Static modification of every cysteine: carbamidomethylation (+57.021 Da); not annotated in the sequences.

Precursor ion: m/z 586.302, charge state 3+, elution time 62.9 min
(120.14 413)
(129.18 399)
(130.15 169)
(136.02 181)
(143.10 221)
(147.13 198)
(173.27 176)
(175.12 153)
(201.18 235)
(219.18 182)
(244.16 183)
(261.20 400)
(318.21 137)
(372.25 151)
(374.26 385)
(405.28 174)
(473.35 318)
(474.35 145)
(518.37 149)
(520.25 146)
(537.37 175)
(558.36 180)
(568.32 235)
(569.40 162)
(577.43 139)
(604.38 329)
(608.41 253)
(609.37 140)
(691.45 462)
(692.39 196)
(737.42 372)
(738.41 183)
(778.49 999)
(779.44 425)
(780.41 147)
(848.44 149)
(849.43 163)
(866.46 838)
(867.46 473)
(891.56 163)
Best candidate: KNFFAEEISSMVLNK (0.99)
Elemental formula: C79H125N19O24S; Cleavages seen: 11 of 14; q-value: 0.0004
Fragment assignments:
y7 778.49
b7 866.46
b7 13C 867.46
y6 691.45
y7 13C 779.44
immonium F 120.14
y2 261.20
y1-H2O 129.18
y3 374.26
b6 737.42
y5 604.38
y4 473.35
b5 608.41
b10-H2O++ 568.32
y1 147.13
y2-NH3 244.16
b6 13C 738.41
b4 537.37
b7-NH3 849.43
y8 891.56
b3-H2O 372.25
b7-H2O 848.44
b4-NH3 520.25
b10++ 577.43

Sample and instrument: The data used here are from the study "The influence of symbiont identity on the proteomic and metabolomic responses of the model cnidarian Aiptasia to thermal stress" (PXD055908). The sample was taken from Exaiptasia diaphana. The sample: material: host tissue fraction (symbionts removed). Protease used: trypsin. Fragmentation was carried out by HCD, with Orbitrap Fusion Lumos as the instrument. Fragment m/z values are accurate only to about 0.5.